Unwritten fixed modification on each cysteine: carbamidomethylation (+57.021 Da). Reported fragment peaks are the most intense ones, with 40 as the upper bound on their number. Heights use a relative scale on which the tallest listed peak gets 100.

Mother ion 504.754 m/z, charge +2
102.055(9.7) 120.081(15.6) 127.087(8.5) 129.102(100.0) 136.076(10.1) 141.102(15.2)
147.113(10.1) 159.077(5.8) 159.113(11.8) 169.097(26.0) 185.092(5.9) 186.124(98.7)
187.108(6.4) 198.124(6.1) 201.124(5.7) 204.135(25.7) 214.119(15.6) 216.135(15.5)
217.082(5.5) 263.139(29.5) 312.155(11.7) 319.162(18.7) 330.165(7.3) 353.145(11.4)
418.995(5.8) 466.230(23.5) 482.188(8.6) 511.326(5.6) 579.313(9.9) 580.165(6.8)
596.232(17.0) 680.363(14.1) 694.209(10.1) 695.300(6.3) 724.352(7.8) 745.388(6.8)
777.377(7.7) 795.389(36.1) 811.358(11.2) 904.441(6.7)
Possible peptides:
  NVDTLFDGK | 0.99
Modified residues: none; Elemental formula: C44H69N11O16; Calculated monoisotopic mass: 1007.4924 Da; Explained intensity: 62%; Bonds covered: 7 of 8; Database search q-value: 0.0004; Neutral mass: 1007.493 Da
Explained peaks:
* 120.08 = imm F
* 129.10 = y1-H2O
* 147.11 = y1
* 186.12 = a2
* 187.11 = y2-NH3
* 204.14 = y2
* 214.12 = b2
* 217.08 = int. DT
* 312.16 = int. DTL-H2O
* 319.16 = y3
* 330.17 = int. DTL
* 466.23 = y4
* 579.31 = y5
* 680.36 = y6
* 777.38 = y7-H2O
* 795.39 = y7

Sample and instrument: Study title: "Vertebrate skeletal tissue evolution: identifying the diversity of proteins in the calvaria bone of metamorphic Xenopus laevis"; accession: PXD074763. The sample under study is from Xenopus laevis. Stage NF60 calvaria cleaned with collagenase/trypsin and dried, chondroitinase-treated, then extracted sequentially with 4 M guanidine (E1) and 0.5 M EDTA (E2). SP3 cleanup and trypsin digestion, reversed-phase nanoLC on UltiMate 3000 with Q Exactive HF-X, HCD. Digestion protease: trypsin. Note that the data were acquired on Q Exactive HF-X with HCD fragmentation.